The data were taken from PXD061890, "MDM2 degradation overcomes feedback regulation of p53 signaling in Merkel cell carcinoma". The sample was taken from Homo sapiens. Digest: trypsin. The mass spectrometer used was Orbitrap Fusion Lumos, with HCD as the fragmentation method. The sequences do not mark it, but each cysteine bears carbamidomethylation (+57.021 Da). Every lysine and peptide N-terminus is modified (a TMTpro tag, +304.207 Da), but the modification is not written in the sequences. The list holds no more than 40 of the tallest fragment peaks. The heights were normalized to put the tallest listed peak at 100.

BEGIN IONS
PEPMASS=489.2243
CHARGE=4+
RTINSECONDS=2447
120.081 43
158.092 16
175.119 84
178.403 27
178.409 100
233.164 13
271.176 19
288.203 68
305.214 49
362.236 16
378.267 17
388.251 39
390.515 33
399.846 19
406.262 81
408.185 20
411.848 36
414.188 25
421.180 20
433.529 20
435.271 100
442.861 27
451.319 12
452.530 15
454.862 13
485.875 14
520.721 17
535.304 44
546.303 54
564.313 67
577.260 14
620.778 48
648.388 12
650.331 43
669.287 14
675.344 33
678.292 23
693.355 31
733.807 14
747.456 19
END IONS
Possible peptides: {"TEDSLM[+15.9949]PEEEFLR with a calcium ion in place of two protons (+37.947 Da); the site is not settled": "fairly high, 90%"}
Protein: Splicing factor 3A subunit 1 (SF3A1, Q15459)
Protein positions: 687-699
Precursor neutral mass: 1952.868 Da
Fragment ions:
* 120.081 = imm(F)
* 158.092 = y1-NH3
* 175.119 = y1
* 271.176 = y2-NH3
* 288.203 = y2
* 305.214 = tag ion
* 378.267 = a1
* 406.262 = b1
* 435.271 = y3
* 535.304 = b2
* 546.303 = y4-H2O
* 564.313 = y4
* 650.331 = b3
* 675.344 = y5-H2O
* 693.355 = y5